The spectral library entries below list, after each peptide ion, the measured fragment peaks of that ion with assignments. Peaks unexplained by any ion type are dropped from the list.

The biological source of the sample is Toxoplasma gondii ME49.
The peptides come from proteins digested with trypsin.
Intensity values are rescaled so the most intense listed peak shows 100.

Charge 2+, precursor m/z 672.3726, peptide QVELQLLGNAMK
200.139 (53) (a2)
228.137 (28) (b2)
278.153 (16) (y2)
340.150 (39) (b3-NH3)
357.177 (23) (b3)
452.246 (17) (b4-H2O)
453.232 (32) (b4-NH3)
580.300 (27) (b5-H2O)
581.285 (22) (b5-NH3)
633.344 (71) (y6)
663.363 (100) (parent-H2O++)
746.423 (66) (y7)
857.454 (28) (y8-NH3)
874.482 (56) (y8)
1116.606 (79) (y10)
Posterior probability: 99%

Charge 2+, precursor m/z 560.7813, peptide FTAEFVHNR
175.118 (61) (y1)
302.150 (31) (b3-H2O)
426.221 (37) (y3)
436.722 (43) (y7++)
513.242 (37) (int. EFVH)
525.289 (47) (y4)
672.364 (63) (y5)
801.400 (46) (y6)
872.439 (100) (y7)
973.494 (31) (y8)
Posterior probability: 99%

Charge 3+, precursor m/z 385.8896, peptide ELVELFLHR
175.119 (24) (y1)
201.123 (28) (int. VE-CO)
213.135 (13) (y3++)
215.139 (45) (a2)
225.123 (13) (b2-H2O)
229.118 (35) (int. VE)
233.165 (12) (int. LF-CO)
243.134 (16) (b2)
261.160 (6) (int. LF)
286.668 (26) (y4++)
305.179 (19) (y7+++)
312.177 (44) (y2)
324.191 (9) (b3-H2O)
342.203 (9) (b3)
343.210 (49) (y5++)
398.726 (100) (y6-H2O++)
407.731 (46) (y6++)
425.261 (47) (y3)
453.236 (6) (b4-H2O)
457.266 (47) (y7++)
471.245 (4) (b4)
489.269 (6) (int. VELF)
572.330 (80) (y4)
685.414 (46) (y5)
814.457 (16) (y6)
Posterior probability: 99%

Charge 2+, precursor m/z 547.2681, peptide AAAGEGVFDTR
214.119 (22) (b3)
244.093 (18) (int. GEG)
258.108 (19) (int. AGE)
276.167 (100) (y2)
329.147 (15) (int. AAGE)
511.750 (19) (y10++)
538.263 (57) (y4)
637.329 (15) (y5)
694.352 (81) (y6)
880.417 (35) (y8)
951.454 (15) (y9)
Posterior probability: 99%